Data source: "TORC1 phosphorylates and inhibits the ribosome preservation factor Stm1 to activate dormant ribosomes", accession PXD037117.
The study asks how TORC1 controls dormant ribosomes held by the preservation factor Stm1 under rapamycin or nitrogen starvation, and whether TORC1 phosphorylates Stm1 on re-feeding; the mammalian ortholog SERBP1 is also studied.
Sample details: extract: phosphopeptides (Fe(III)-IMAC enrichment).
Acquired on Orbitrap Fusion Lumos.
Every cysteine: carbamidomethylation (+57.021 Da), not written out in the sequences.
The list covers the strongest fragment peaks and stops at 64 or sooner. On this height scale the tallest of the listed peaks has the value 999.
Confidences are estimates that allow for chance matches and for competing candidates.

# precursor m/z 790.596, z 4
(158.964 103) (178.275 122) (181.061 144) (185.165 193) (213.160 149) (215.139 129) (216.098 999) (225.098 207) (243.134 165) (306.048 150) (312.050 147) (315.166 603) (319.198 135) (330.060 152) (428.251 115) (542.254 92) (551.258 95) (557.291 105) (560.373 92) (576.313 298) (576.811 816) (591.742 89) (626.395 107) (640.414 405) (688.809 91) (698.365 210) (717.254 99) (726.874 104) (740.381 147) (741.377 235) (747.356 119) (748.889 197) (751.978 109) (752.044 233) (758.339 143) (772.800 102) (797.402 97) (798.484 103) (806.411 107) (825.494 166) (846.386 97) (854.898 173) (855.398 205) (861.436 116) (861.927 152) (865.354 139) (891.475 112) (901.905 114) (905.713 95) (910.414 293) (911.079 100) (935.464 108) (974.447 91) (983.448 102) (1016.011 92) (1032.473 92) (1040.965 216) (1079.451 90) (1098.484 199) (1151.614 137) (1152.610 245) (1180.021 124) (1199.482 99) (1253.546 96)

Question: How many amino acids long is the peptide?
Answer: The peptide has 27 residues.

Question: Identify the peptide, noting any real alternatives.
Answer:
* SQVIEEDYDDEQNTS[+79.9663]AQHVESDKITAK: 0.95

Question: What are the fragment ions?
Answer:
| m/z | ion |
|---|---|
| 216.098 | b2+ |
| 315.166 | b3+ |
| 319.198 | y3+ |
| 428.251 | b4+ |
| 557.291 | b5+ |
| 560.373 | y5+ |
| 698.365 | y13-H3PO4++ |
| 747.356 | y13++ |
| 748.889 | y14-H3PO4++ |
| 846.386 | y15-NH3++ |
| 854.898 | y15++ |
| 855.398 | y15++ isotope |
| 891.475 | y8+ |
| 910.414 | y16-NH3++ |
| 974.447 | y17-H2O++ |
| 983.448 | y17++ |
| 1040.965 | y18++ |
| 1079.451 | b9+ |
| 1098.484 | y19++ |
| 1180.021 | y20++ |
| 1199.482 | b20++ |

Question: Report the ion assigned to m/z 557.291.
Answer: m/z 557.291 corresponds to b5+, i.e. the first 5 residues (SQVIE), charge 1+.

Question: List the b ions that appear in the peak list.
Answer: b2, b3, b4, b5, b9 and b20.